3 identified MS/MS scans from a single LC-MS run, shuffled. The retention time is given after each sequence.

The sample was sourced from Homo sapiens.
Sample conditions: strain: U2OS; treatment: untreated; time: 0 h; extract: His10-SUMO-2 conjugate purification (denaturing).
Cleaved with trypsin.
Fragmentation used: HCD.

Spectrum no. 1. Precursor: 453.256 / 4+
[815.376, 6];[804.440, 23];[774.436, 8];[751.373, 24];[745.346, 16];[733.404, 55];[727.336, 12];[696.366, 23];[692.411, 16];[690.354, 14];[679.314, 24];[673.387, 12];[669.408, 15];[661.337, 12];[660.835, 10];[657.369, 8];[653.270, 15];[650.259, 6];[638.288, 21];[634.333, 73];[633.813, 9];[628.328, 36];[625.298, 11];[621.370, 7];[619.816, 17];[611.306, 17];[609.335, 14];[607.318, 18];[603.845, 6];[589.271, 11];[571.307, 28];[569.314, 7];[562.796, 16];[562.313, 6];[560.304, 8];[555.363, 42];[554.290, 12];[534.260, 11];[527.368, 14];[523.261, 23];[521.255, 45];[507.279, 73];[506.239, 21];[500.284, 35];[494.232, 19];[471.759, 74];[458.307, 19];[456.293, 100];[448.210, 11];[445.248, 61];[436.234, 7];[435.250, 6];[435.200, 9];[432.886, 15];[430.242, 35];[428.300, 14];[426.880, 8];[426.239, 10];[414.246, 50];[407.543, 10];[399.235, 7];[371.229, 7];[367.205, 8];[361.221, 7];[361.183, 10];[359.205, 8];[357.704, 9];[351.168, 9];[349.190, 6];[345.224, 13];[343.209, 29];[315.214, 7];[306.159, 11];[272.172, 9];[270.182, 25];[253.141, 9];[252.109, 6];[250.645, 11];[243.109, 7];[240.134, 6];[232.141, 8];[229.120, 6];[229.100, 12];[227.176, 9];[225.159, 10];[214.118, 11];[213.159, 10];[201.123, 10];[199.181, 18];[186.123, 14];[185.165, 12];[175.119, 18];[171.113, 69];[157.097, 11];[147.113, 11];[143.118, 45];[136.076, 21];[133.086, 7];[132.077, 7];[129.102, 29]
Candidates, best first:
- RSVLVNQADLQSARPR, 0.99
Labelled peaks: y(1) (175.119) | y(2) (272.172) | a(3) (315.214) | b(3) (343.209) | y(6)-NH3^2 (349.190) | y(6)^2 (357.704) | b(7)^2 (399.235) | y(7)^2 (414.246) | b(8)-NH3^2 (426.239) | a(4) (428.300) | b(4) (456.293) | y(8)^2 (471.759) | y(9)^2 (507.279) | a(5) (527.368) | b(5) (555.363) | y(10)-NH3^2 (562.796) | y(5)-NH3 (569.314) | y(10)^2 (571.307) | y(11)-NH3^2 (619.816) | y(11)^2 (628.328) | b(6) (669.408)
tR = 38.3 min

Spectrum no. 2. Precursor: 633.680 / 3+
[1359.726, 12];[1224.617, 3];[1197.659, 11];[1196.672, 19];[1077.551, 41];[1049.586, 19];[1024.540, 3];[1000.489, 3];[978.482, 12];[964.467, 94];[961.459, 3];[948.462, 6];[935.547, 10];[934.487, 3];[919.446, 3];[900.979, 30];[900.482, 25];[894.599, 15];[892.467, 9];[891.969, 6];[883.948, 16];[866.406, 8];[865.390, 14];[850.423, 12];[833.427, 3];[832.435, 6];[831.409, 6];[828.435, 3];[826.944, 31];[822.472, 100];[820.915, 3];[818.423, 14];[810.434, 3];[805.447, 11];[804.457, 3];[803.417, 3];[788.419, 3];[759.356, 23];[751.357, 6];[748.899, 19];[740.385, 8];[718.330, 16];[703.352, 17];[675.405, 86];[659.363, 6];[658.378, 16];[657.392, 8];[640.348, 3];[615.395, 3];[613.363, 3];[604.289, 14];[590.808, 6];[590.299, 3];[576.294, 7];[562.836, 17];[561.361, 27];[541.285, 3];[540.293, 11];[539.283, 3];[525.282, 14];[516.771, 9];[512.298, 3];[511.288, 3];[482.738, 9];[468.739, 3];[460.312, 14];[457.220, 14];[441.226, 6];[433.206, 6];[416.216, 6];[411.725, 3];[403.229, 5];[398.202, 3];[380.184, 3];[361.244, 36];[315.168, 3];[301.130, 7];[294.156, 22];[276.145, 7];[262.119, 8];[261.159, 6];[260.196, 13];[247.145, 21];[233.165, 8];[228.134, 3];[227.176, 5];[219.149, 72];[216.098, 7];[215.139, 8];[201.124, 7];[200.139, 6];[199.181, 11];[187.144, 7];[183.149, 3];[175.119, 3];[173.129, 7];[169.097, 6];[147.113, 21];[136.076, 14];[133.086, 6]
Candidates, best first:
- VFGVHYFNIFNTVTLK, 0.99
Labelled peaks: immonium Y (136.076) | y(1) (147.113) | TV-CO internal (173.129) | TL-CO internal (187.144) | NI-CO internal (200.139) | TV internal (201.124) | TL internal (215.139) | NT internal (216.098) | a(2) (219.149) | NI internal (228.134) | IF-CO internal (233.165) | b(2) (247.145) | y(2) (260.196) | IF internal (261.159) | FN internal (262.119) | GVH internal (294.156) | HY internal (301.130) | NTV internal (315.168) | y(3) (361.244) | b(4) (403.229) | NTVT internal (416.216) | FGVH internal (441.226) | GVHY internal (457.220) | y(4) (460.312) | b(8)^2 (482.738) | a(5) (512.298) | b(9)^2 (539.283) | b(5) (540.293) | y(5) (561.361) | y(6)-H2O (657.392) | y(6)-NH3 (658.378) | y(6) (675.405) | b(6) (703.352) | y(12)-NH3^2 (740.385) | y(12)^2 (748.899) | y(7)-H2O (804.457) | y(7)-NH3 (805.447) | y(14)-NH3^2 (818.423) | y(7) (822.472) | y(14)^2 (826.944) | b(7) (850.423) | y(15)-NH3^2 (891.969) | y(15)-NH3^2 M+1 (892.467) | y(15)^2 (900.482) | y(15)^2 M+1 (900.979) | y(8) (935.547) | b(8) (964.467) | y(9) (1049.586) | b(9) (1077.551) | y(10) (1196.672) | b(10) (1224.617) | y(11) (1359.726)
tR = 108.8 min

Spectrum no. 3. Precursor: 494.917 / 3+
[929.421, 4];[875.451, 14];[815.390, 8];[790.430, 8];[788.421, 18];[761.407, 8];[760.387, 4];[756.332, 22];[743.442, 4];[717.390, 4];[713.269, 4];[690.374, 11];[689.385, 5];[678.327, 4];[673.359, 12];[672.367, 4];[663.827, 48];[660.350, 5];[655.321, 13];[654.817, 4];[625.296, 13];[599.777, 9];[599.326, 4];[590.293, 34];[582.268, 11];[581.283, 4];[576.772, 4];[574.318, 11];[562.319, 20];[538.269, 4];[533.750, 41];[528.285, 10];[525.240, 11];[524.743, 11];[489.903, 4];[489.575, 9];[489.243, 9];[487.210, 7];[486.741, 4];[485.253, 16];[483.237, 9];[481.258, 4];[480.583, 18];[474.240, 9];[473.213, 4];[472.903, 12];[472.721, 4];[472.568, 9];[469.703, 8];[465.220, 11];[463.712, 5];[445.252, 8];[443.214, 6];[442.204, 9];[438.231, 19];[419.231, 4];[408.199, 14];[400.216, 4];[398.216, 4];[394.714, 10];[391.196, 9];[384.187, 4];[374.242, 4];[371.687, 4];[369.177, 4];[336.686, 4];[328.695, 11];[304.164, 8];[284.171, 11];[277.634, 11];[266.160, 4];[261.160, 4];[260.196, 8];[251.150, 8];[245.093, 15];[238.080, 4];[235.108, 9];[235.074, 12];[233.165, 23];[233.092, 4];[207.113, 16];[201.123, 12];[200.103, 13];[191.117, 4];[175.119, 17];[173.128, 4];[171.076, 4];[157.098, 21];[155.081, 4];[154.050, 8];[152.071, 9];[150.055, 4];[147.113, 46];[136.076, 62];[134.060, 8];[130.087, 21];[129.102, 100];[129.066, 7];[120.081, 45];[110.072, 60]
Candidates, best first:
- [Carbamyl]-LFIHNHEQHHK, 0.99
Labelled peaks: immonium H (110.072) | immonium F (120.081) | a(1) (129.102) | y(1)-NH3 (130.087) | y(1) (147.113) | b(1) (157.098) | FI-CO internal (233.165) | IH internal (251.150) | FI internal (261.160) | y(2)-H2O (266.160) | y(2) (284.171) | b(2) (304.164) | FIH internal (398.216) | y(6)^2 (408.199) | y(7)^2 (465.220) | precursor-NH3^3 (489.243) | precursor-NH3^3 M+1 (489.575) | y(8)-H2O^2 (524.743) | y(8)-NH3^2 (525.240) | y(8)^2 (533.750) | y(9)-H2O^2 (581.283) | y(9)^2 (590.293) | y(10)-H2O^2 (654.817) | y(10)-NH3^2 (655.321) | y(10)^2 (663.827) | y(5) (678.327) | y(6) (815.390) | y(7) (929.421)
tR = 18.0 min